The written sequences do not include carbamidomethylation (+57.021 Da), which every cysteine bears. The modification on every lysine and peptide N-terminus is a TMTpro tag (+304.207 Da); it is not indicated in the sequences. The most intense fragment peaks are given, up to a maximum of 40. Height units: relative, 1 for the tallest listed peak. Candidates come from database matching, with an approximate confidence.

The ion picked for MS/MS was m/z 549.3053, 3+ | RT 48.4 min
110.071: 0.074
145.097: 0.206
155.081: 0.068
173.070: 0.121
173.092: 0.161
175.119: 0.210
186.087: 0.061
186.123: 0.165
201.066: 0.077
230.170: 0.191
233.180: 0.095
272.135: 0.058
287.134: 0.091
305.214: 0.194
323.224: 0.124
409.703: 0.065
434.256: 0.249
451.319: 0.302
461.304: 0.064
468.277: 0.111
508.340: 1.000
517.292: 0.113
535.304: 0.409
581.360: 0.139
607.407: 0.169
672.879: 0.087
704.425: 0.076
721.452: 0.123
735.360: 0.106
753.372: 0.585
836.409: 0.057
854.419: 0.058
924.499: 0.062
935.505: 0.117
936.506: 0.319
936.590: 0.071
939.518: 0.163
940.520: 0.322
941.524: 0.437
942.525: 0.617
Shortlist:
* ETW[+31.9898]TANVGK [0.90]
Modified residues: dioxidation on W3
Chemical formula: C60[13C]14H118N14[15N]4O23
Calculated mass: 1644.8968 Da
Intensity explained: 52%
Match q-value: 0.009
Residues the ladder does not order: none
Assigned peaks:
508.34  y2
753.37  b3
535.30  b2
451.32  y1
434.26  b1
145.10  TA-CO internal
305.21  cleaved tag
607.41  y3
173.09  TA internal
721.45  y4
517.29  b2-H2O
735.36  b3-H2O
287.13  TAN internal
704.43  y4-NH3
155.08  TA-H2O internal
186.09  AN internal
854.42  b4
836.41  b4-H2O

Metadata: Source organism: Homo sapiens. Proteins were digested with trypsin. Mass spectrometer: Orbitrap Exploris 480. Fragmentation method: HCD.